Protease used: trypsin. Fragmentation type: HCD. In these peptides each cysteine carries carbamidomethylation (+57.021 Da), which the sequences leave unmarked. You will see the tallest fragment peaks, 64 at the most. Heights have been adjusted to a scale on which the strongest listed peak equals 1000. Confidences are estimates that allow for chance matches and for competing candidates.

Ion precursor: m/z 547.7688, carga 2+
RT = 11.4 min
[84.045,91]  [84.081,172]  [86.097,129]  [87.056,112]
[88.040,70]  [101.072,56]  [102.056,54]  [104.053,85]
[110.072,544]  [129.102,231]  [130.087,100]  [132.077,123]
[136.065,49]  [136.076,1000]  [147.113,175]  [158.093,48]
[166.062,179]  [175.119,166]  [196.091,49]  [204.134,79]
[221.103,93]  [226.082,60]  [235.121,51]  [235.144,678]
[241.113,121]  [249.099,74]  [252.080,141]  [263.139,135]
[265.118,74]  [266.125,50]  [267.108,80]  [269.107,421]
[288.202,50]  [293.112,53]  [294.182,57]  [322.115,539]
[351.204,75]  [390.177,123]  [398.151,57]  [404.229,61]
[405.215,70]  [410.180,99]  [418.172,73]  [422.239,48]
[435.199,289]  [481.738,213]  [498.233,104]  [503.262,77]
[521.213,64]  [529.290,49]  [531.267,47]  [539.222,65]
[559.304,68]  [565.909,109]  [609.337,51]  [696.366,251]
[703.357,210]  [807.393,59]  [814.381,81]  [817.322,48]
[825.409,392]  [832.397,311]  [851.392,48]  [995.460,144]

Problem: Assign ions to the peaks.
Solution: 147.11 y1 +K | 294.18 y2 +F | 422.24 y3 +Q | 559.30 y4 +H | 703.36 y6 +GS | 832.40 y7 +E | 995.46 y8 +Y | 498.23 y8++ | 263.14 b2 +VY | 129.10 y1-H2O | 130.09 y1-NH3 | 404.23 y3-H2O | 405.22 y3-NH3 | 814.38 y7-H2O | 235.14 a2 | 410.18 internal-GSHQ | 84.05 imm(E-H2O) | 84.08 imm(K-NH3) | 101.07 imm(Q) | 102.06 imm(E) | 110.07 imm(H) | 136.08 imm(Y)

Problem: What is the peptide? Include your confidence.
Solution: VYEGSHQFK
Confidence: 99%